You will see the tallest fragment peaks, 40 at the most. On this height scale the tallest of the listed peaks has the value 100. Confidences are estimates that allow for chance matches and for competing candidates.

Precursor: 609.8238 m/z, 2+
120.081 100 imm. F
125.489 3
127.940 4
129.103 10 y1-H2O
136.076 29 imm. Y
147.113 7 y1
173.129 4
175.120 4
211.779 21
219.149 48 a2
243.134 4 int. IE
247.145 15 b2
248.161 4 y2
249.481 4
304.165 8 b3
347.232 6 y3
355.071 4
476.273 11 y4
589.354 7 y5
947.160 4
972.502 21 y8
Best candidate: VFGYYIEVTK [0.99]
Calculated monoisotopic mass: 1217.6332 Da
Precursor mass error: -0.1 ppm
Share of listed intensity explained: 85%
Backbone bonds with an ion: 7 of 9
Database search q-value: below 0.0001
Source protein: DNA mismatch repair protein MutS (mutS, P49849)
Location: 457-466
Measured neutral mass: 1217.633 Da
Residues whose order the peaks leave open: V1-F2

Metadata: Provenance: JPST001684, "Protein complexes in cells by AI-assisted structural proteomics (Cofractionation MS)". Material from Bacillus subtilis subsp. subtilis str. 168 was analysed. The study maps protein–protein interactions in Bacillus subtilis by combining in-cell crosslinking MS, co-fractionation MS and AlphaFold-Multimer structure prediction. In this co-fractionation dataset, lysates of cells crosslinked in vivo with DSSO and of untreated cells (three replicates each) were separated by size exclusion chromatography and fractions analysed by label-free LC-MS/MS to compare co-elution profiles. Sample details: strain: 168. Protein cleavage by trypsin. The spectra were recorded on Q Exactive.